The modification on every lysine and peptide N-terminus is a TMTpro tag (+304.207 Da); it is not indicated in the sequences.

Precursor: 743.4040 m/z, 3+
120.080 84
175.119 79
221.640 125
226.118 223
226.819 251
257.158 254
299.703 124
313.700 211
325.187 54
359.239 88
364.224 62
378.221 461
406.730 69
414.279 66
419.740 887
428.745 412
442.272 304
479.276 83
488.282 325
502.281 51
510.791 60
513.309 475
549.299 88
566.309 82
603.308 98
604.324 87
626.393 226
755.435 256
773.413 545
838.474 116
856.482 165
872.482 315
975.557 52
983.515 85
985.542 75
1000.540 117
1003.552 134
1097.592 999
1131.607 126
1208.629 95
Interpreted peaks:
175.119 y1 +R
359.239 y3 +AL
488.282 y4 +E
603.308 y5 +D
773.413 y7 +GL
872.482 y8 +V
1000.540 y9 +Q
1097.592 y10 +P
549.299 y10(2+)
442.272 b1 +H
221.640 b1(2+)
513.309 b2 +A
257.158 b2(2+)
626.393 b3 +L
313.700 b3(2+)
755.435 b4 +E
378.221 b4(2+)
856.482 b5 +T
428.745 b5(2+)
1003.552 b6 +F
502.281 b6(2+)
1131.607 b7 +Q
566.309 b7(2+)
983.515 y9-17
1208.629 y11-17
604.324 y11-18(2+)
838.474 b5-18
419.740 b5-18(2+)
985.542 b6-18
414.279 a1
975.557 a6
226.118 int. QP
325.187 int. PQV
120.080 F immonium
Proposed sequence: HALETFQPQVGLDEALR (0.99)
PTMs: only the fixed ones
Formula: C93[13C]7H159N25[15N]2O30
Precursor mass error: -0.9 ppm
Bond coverage: 14 of 16
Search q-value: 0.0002
From protein: Quinolinate synthase (nadA, Q6MH28)
Location: 278-294
Protein's organism: Bdellovibrio bacteriovorus
Observed mass: 2227.190 Da

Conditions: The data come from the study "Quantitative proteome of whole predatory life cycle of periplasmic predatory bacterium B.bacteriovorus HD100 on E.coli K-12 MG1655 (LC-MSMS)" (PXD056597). Organism: Bdellovibrio bacteriovorus HD100. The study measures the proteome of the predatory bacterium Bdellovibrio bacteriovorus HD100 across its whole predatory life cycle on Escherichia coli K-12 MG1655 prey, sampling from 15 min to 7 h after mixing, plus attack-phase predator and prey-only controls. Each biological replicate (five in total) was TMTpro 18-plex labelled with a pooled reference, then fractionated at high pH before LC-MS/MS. Sample details: strain: HD100 and K-12 MG1655; material: cell pellet; genotype: wild type; medium: Ca/HEPES buffer. Protease: trypsin. Instrument for these spectra: Orbitrap Fusion Lumos.